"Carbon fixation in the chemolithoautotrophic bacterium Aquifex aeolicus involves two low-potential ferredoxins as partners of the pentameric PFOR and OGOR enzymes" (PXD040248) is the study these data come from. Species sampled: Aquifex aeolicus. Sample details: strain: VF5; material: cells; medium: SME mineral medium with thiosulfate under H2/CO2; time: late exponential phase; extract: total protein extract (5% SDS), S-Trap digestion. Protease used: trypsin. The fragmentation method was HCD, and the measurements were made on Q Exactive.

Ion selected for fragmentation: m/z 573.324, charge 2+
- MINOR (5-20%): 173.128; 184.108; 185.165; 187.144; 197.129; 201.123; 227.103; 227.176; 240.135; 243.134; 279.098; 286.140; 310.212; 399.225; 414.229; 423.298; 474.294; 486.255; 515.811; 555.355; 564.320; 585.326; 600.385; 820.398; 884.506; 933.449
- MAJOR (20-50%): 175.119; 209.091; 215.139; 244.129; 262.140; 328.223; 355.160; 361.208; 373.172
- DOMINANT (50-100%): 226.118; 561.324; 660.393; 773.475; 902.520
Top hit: DKELVSLVDK [confident]
PTMs: none; Calculated mass: 1144.6340 Da; Cleavages seen: 8 of 9; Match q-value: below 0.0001; Protein match: Serine--tRNA ligase (serS, O66647); Residues: 22-31; Taxon: Aquifex aeolicus; Neutral mass: 1144.633 Da; Order not fixed by the main ion series: D9-K10
Fragment matches:
- 173.128: int. SL-CO
- 201.123: int. SL
- 215.139: int. EL-CO
- 226.118: b2-H2O+
- 227.103: b2-NH3+
- 243.134: int. EL
- 244.129: b2+
- 262.140: y2+
- 355.160: b3-H2O+
- 361.208: y3+
- 373.172: b3+
- 474.294: y4+
- 486.255: b4+
- 515.811: y9++
- 561.324: y5+
- 564.320: prec-H2O++
- 585.326: b5+
- 660.393: y6+
- 773.475: y7+
- 884.506: b8+
- 902.520: y8+